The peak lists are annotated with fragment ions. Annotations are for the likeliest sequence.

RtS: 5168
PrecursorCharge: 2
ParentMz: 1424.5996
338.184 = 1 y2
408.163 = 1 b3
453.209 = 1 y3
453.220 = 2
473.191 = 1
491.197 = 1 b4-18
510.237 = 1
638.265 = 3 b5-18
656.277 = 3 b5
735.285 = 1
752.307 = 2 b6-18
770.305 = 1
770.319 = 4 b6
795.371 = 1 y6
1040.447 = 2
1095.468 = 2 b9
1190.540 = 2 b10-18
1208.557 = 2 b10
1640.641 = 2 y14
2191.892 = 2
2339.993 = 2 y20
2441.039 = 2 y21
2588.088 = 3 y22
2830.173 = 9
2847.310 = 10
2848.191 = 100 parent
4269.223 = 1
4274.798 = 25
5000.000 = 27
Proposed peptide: EMFTFNPDLIANDDEDADNDIDYR
Est. probability: 0.90
Mods: none | Elemental formula: C121H174N30O48S | Calculated mass: 2847.1817 Da | Mass error: +1.0 ppm | Matched intensity: 62% | Bonds covered: 10 of 23 | Stretches of unproven order: E1-M2, P7-L9, A11-D18, N19-I21, Y23-R24

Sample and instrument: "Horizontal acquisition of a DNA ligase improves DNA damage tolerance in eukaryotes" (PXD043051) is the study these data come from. Sample from Adineta vaga. The sample: material: whole animal soluble protein extract. Digest: trypsin. Spectra from timsTOF Pro.